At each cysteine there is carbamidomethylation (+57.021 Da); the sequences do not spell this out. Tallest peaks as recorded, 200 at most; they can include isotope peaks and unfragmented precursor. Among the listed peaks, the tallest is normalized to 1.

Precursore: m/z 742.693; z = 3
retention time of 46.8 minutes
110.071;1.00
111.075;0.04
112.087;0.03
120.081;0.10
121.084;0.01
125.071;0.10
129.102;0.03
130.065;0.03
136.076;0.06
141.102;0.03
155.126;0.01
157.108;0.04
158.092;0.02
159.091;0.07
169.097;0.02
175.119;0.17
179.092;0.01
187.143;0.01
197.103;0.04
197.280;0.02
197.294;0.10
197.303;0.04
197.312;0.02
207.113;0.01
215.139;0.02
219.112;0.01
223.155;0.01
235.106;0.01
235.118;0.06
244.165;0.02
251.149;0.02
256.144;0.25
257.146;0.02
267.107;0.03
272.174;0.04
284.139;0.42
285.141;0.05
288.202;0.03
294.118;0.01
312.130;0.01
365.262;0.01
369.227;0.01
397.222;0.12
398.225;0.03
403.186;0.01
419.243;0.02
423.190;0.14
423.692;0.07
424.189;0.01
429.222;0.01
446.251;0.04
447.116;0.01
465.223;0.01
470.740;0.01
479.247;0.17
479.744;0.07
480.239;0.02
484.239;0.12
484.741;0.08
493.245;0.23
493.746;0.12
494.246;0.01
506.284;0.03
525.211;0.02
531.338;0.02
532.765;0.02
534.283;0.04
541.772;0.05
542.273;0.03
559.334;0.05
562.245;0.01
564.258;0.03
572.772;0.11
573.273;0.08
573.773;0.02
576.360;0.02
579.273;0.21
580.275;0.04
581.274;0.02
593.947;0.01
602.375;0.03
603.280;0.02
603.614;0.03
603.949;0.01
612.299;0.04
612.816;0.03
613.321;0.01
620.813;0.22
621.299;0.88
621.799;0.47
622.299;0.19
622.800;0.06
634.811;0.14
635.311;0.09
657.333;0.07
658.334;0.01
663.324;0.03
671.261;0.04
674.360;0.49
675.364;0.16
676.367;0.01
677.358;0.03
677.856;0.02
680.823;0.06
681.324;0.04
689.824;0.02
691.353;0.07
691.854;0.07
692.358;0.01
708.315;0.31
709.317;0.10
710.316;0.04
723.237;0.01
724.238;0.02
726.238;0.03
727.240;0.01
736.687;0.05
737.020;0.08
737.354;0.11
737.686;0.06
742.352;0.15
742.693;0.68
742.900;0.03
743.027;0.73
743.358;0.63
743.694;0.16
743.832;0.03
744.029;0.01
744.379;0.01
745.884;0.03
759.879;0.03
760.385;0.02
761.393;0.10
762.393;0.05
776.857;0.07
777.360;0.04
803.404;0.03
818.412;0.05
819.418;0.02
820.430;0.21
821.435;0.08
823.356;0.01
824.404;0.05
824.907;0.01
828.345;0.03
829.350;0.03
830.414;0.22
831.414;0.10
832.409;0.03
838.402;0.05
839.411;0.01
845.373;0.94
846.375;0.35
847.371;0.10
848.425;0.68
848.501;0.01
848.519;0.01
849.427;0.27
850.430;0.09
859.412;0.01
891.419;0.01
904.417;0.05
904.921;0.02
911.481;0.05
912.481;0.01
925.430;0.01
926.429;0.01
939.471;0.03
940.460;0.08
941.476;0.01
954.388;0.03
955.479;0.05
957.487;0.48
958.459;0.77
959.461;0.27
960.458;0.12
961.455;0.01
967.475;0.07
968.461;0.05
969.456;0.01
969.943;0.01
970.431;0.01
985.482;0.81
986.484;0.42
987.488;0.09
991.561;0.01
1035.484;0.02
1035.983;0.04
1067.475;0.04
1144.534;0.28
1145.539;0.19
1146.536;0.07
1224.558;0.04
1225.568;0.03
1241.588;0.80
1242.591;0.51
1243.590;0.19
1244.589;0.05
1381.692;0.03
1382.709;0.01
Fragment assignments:
m/z 110.071: Imm-H
m/z 111.075: Imm-H M+1
m/z 112.087: Imm-R-NH3
m/z 120.081: Imm-F
m/z 121.084: Imm-F M+1
m/z 157.108: y1-H2O
m/z 158.092: y1-NH3
m/z 159.091: Imm-W
m/z 175.119: y1
m/z 219.112: int(AF)
m/z 223.155: int(LH-CO)
m/z 235.118: int(HP)
m/z 251.149: int(LH)
m/z 256.144: int(PW-CO)
m/z 257.146: int(PW-CO) M+1
m/z 267.107: int(HE)
m/z 284.139: int(PW)
m/z 285.141: int(PW) M+1
m/z 288.202: y2
m/z 294.118: int(SSH-H2O)
m/z 312.130: int(SSH)
m/z 397.222: int(PWL)
m/z 398.225: int(PWL) M+1
m/z 419.243: y3
m/z 423.190: y6²⁺
m/z 423.692: y6²⁺ M+1
m/z 429.222: b4-NH3
m/z 446.251: b4
m/z 484.239: b9-H2O²⁺
m/z 484.741: b9-H2O²⁺ M+1
m/z 493.245: b9²⁺
m/z 493.746: b9²⁺ M+1
m/z 494.246: b9²⁺ M+2
m/z 531.338: a5
m/z 532.765: b10-H2O²⁺
m/z 534.283: int(HPWL)
m/z 541.772: b10²⁺
m/z 542.273: b10²⁺ M+1
m/z 559.334: b5
m/z 562.245: y4-NH3
m/z 564.258: y8-NH3²⁺
m/z 572.772: y8²⁺
m/z 573.273: y8²⁺ M+1
m/z 573.773: y8²⁺ M+2
m/z 579.273: y4
m/z 580.275: y4 M+1
m/z 581.274: y4 M+2
m/z 612.299: y9-H2O²⁺
m/z 621.299: y9²⁺
m/z 621.799: y9²⁺ M+1
m/z 622.299: y9²⁺ M+2
m/z 622.800: y9²⁺ M+3
m/z 634.811: b11²⁺
m/z 635.311: b11²⁺ M+1
m/z 657.333: b6-NH3
m/z 658.334: b6-NH3 M+1
m/z 663.324: int(PWLHE)
m/z 674.360: b6
m/z 675.364: b6 M+1
m/z 676.367: b6 M+2
m/z 680.823: y10-H2O²⁺
m/z 681.324: y10-H2O²⁺ M+1
m/z 689.824: y10²⁺
m/z 691.353: b12²⁺
m/z 691.854: b12²⁺ M+1
m/z 692.358: b12²⁺ M+2
m/z 708.315: y5
m/z 709.317: y5 M+1
m/z 710.316: y5 M+2
m/z 736.687: parent-H2O³⁺
m/z 737.020: parent-NH3³⁺
m/z 737.354: parent-NH3³⁺ M+1
m/z 737.686: parent-NH3³⁺ M+2
m/z 742.693: parent³⁺
m/z 743.027: parent³⁺ M+1
m/z 743.358: parent³⁺ M+2
m/z 743.694: parent³⁺ M+3
m/z 759.879: b13²⁺
m/z 760.385: b13²⁺ M+1
m/z 761.393: b7
m/z 762.393: b7 M+1
m/z 776.857: y12²⁺
m/z 777.360: y12²⁺ M+1
m/z 820.430: a8
m/z 821.435: a8 M+1
m/z 823.356: int(PWLHEC)
m/z 824.404: b14²⁺
m/z 824.907: b14²⁺ M+1
m/z 828.345: y6-NH3
m/z 829.350: y6-NH3 M+1
m/z 830.414: b8-H2O
m/z 831.414: b8-H2O M+1
m/z 845.373: y6
m/z 846.375: y6 M+1
m/z 847.371: y6 M+2
m/z 848.425: b8
m/z 849.427: b8 M+1
m/z 850.430: b8 M+2
m/z 904.417: b15²⁺
m/z 904.921: b15²⁺ M+1
m/z 926.429: y15²⁺
m/z 957.487: a9
m/z 958.459: y7
m/z 959.461: y7 M+1
m/z 960.458: y7 M+2
m/z 961.455: y7 M+3
m/z 967.475: b9-H2O
m/z 968.461: b9-NH3
m/z 969.456: b9-NH3 M+1
m/z 969.943: b16²⁺
m/z 985.482: b9
m/z 986.484: b9 M+1
m/z 987.488: b9 M+2
m/z 1035.484: y17²⁺
m/z 1144.534: y8
m/z 1145.539: y8 M+1
m/z 1146.536: y8 M+2
m/z 1224.558: y9-NH3
m/z 1225.568: y9-NH3 M+1
m/z 1241.588: y9
m/z 1242.591: y9 M+1
m/z 1243.590: y9 M+2
m/z 1244.589: y9 M+3
m/z 1381.692: b12
Hits:
#1 RAFAIDSSHPWLHECMIR	0.99
PTMs: only the fixed ones
Formula: C98H148N30O26S2
Matched intensity: 89%
Bond coverage: 16 of 17
Protein's organism: Homo sapiens
Neutral mass: 2225.057 Da
Stretches of unproven order: A2-F3

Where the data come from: Origin (species): Homo sapiens. Conditions of this sample: strain: HEK293; material: cells; extract: total proteome; method: SILAC labelling; fraction: 01. Proteolysis: trypsin. Fragmentation was carried out by HCD.